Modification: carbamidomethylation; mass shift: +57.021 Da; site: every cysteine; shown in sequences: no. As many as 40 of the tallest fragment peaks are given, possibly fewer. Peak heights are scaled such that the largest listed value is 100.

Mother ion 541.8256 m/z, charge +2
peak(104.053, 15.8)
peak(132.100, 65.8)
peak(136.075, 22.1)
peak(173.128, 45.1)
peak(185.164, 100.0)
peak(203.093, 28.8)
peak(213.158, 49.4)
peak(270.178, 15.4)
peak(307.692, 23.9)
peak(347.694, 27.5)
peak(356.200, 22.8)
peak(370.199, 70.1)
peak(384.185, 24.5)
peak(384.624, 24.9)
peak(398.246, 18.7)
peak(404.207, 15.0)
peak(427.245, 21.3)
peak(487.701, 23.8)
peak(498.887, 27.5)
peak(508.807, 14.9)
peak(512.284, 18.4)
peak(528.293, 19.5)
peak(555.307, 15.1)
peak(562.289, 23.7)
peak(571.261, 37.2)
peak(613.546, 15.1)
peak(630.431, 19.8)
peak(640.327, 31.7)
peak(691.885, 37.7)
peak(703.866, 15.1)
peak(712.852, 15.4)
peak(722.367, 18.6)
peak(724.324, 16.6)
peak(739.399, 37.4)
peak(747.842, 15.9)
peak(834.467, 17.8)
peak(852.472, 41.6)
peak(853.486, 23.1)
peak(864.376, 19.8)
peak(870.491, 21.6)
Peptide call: VLPSIVNEVL - 45%
Precursor neutral mass: 1081.637 Da
What each peak is: 132.100 y_1; 870.491 y_8; 213.158 b_2; 852.472 b_8; 555.307 y_5-H2O; 834.467 b_8-H2O; 185.164 a_2; 640.327 int. PSIVNE

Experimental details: The sample was sourced from Homo sapiens. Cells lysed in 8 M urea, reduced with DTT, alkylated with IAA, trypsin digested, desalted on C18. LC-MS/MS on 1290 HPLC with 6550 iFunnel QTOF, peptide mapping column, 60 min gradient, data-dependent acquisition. Conditions of this sample: strain: HepaRG; material: differentiated HepaRG cells. The proteins were cleaved with trypsin. Spectrometer: 6550 iFunnel Q-TOF LC/MS.